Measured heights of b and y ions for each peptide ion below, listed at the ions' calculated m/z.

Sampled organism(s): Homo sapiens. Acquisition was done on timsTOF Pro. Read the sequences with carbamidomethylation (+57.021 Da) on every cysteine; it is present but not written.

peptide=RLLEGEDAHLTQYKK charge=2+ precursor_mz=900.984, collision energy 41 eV
1363.696(455) <b12>; 1134.590(712) <b10>
1103.584(151) <y9>; 1021.506(318) <b9>
988.557(167) <y8>; 884.447(333) <b8>
813.410(849) <b7>; 780.461(394) <y6>
698.383(151) <b6>; 667.377(576) <y5>
566.330(1000) <y4>; 512.319(788) <b4>
438.271(636) <y3>

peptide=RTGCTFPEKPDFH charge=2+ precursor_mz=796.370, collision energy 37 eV
1077.515(113) <b9>; 1016.484(103) <y8>
949.420(722) <b8>; 869.415(649) <y7>
723.324(247) <b6>; 515.225(278) <y4>
418.172(217) <y3>; 303.145(1000) <y2>

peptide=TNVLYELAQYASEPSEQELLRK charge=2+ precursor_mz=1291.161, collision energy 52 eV
1315.685(648) <y11>; 1266.636(275) <b11>
1195.599(121) <b10>; 1099.611(253) <y9>
1032.536(374) <b9>; 1002.558(132) <y8>
904.477(659) <b8>; 833.440(561) <b7>
786.483(417) <y6>; 720.356(352) <b6>
658.425(242) <y5>; 591.314(571) <b5>
529.382(439) <y4>; 428.250(692) <b4>
416.298(1000) <y3>; 315.166(780) <b3>
303.214(417) <y2>; 216.098(923) <b2>